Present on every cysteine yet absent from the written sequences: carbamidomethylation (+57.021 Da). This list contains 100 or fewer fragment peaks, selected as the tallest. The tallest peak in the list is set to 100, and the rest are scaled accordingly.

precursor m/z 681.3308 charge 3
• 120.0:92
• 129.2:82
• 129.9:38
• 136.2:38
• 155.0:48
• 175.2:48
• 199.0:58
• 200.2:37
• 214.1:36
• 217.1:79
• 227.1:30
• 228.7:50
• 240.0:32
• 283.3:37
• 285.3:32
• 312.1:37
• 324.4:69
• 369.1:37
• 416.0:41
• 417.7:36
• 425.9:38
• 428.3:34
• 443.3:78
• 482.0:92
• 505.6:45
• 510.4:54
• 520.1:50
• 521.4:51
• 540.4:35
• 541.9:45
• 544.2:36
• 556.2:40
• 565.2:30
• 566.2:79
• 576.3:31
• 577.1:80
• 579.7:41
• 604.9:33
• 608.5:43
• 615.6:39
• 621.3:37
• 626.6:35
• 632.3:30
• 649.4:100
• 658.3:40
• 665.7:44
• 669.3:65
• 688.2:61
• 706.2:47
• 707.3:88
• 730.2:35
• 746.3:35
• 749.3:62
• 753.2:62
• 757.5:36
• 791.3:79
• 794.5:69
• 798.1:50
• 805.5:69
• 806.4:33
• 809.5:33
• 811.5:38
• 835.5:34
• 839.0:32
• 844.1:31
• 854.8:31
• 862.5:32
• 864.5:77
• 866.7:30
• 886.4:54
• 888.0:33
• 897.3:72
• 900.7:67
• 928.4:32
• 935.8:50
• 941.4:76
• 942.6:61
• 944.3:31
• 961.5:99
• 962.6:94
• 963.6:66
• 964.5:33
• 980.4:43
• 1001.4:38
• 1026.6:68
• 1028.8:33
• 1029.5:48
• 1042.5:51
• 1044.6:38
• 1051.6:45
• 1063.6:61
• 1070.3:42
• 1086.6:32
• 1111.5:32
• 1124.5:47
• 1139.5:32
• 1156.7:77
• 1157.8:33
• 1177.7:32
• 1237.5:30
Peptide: DTLTNINNQSFNNFMLR
Confidence: 0.99
Close rivals: n/a
Theoretical neutral mass: 2040.9687 Da
Error: +0.9 ppm
Bonds covered: 8 of 16
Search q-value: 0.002
Source protein: Adenylate cyclase type 3 (ADCY3, O60266)
Protein positions: 1025-1041
Taxon: Homo sapiens
Residues the ladder does not order: D1-T2, L3-N5, Q9-S10, F14-L16
Peak labels:
m/z 175.2: y1
m/z 566.2: y4
m/z 794.5: y6
m/z 941.4: y7
m/z 749.3: y12^2
m/z 217.1: b2
m/z 658.3: b6
m/z 886.4: b8
m/z 120.0: Imm-F

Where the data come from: Material from Homo sapiens was analysed. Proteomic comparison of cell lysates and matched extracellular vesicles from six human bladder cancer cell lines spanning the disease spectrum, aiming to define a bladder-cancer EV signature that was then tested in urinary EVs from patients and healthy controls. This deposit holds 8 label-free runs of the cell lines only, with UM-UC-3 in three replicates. The protease here was trypsin. Recorded with HCD fragmentation (instrument: Orbitrap Eclipse). Fragment m/z values are accurate only to about 0.5.